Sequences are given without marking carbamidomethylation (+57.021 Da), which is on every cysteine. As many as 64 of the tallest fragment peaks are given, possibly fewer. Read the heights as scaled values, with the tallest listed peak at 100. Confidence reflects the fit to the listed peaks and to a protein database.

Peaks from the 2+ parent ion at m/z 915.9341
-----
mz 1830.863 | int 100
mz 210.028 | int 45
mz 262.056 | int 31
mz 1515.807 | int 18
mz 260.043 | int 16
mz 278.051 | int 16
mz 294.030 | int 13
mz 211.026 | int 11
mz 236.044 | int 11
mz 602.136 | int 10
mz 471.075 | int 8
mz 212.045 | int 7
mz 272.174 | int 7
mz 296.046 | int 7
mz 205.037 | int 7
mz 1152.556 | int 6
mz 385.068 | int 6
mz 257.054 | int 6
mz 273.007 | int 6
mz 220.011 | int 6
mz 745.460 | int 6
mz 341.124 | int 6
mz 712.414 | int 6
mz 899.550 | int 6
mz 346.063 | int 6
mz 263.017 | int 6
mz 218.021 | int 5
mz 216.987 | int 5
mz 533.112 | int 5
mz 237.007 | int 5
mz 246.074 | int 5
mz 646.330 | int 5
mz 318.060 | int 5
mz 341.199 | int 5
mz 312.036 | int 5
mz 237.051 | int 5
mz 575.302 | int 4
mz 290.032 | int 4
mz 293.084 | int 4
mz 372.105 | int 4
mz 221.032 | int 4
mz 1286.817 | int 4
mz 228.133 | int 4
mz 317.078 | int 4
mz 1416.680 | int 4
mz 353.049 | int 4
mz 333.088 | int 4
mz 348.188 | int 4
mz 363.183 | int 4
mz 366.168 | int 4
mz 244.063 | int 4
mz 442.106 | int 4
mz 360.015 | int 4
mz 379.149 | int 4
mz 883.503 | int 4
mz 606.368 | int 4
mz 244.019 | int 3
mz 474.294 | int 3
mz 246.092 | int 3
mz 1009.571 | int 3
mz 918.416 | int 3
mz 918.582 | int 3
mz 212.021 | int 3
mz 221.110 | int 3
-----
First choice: AGVLNGTLEYGTCFGGSK (possible, 60%)
Ions assigned: 228.133 b3, 348.188 y4, 1830.863 precursor

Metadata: Sample origin: Saccharomyces cerevisiae. Sample conditions: material: cells; treatment: GFP-Trap pull-down of NS-mtGFP; medium: SLac-Ura with 0.5% galactose; time: 20 h growth; extract: on-bead tryptic digest. The digest was prepared with trypsin. Which instrument? impact II. Note that fragments of known charge are reported as if singly charged.